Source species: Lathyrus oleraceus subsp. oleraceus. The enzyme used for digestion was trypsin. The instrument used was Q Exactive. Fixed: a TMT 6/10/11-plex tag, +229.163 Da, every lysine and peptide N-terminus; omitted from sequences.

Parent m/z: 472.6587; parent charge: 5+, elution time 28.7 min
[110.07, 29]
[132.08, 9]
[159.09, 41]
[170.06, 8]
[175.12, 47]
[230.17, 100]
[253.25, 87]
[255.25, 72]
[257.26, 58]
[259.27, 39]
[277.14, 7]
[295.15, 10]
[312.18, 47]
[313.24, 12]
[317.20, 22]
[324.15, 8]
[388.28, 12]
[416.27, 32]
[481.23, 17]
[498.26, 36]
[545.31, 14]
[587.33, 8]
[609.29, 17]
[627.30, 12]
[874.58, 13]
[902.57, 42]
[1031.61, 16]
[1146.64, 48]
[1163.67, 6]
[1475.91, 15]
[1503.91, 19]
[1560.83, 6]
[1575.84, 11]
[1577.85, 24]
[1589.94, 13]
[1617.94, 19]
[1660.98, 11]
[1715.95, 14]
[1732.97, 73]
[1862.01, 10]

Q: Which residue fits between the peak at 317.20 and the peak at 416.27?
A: Peak-to-peak difference 99.07; matches valine (V), residue mass 99.07.

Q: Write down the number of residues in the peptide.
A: Residues: 13.

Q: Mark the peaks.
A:
m/z 110.07: H immonium
m/z 159.09: W immonium
m/z 175.12: y1
m/z 230.17: cleaved tag
m/z 295.15: y2-NH3
m/z 312.18: y2
m/z 317.20: b1
m/z 324.15: internal-WH
m/z 388.28: a2
m/z 416.27: b2
m/z 481.23: y3-NH3
m/z 498.26: y3
m/z 545.31: b3
m/z 587.33: internal-DKN
m/z 609.29: y4-H2O
m/z 627.30: y4
m/z 874.58: a4
m/z 902.57: b4
m/z 1031.61: b5
m/z 1146.64: b6
m/z 1475.91: a7
m/z 1503.91: b7
m/z 1589.94: a8
m/z 1617.94: b8
m/z 1715.95: b9-NH3
m/z 1732.97: b9
m/z 1862.01: b10

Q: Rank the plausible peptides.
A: SVEKEDKNDEWHR (secure, 99%)

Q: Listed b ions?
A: b1, b2, b3, b4, b5, b6, b7, b8, b9 and b10.